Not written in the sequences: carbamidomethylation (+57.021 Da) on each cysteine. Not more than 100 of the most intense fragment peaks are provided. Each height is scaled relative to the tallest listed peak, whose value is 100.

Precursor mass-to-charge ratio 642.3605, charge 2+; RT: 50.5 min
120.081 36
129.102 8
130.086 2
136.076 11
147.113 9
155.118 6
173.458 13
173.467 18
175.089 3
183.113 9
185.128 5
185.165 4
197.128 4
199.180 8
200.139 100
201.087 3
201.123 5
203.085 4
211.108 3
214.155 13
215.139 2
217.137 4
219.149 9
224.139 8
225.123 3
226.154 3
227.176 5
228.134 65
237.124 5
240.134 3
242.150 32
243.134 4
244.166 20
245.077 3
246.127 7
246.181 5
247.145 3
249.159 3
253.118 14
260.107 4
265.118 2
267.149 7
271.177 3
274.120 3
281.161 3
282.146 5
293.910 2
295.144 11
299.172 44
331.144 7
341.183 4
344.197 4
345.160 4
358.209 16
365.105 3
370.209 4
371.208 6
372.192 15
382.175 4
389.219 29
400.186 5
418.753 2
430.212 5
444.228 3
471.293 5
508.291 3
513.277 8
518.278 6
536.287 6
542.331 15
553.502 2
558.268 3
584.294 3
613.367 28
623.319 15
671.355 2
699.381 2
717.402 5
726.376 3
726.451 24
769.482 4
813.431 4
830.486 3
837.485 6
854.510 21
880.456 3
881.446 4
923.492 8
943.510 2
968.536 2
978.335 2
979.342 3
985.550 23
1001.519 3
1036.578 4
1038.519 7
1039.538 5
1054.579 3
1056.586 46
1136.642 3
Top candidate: NIAMQIAALNPK
Assignment confidence: about even, 50%
Other contenders: NLAMQIAALNPK [about even, 50%]
The sequence fits with Ile and with Leu.
Matched peaks, assuming the first: {"129.102": "y1-H2O", "130.086": "y1-NH3", "147.113": "y1", "175.089": "int(AM-CO)", "185.128": "int(IA)", "200.139": "a2", "203.085": "int(AM)", "211.108": "b2-NH3", "214.155": "int(QI-CO)", "226.154": "y2-H2O", "228.134": "b2", "242.150": "int(QI)", "244.166": "y2", "260.107": "int(MQ)", "271.177": "a3", "281.161": "b3-H2O", "282.146": "b3-NH3", "299.172": "b3", "331.144": "int(AMQ)", "341.183": "y3-NH3", "358.209": "y3", "370.209": "int(AALN)", "430.212": "b4", "444.228": "int(IAMQ)", "471.293": "y4", "542.331": "y5", "558.268": "b5", "613.367": "y6", "671.355": "b6", "726.451": "y7", "813.431": "b8", "837.485": "y8-NH3", "854.510": "y8", "985.550": "y9", "1056.586": "y10"}

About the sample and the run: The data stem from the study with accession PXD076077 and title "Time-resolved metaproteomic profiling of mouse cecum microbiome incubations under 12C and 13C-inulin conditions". The sample was digested using trypsin. MS/MS on Orbitrap Fusion, fragmentation by HCD.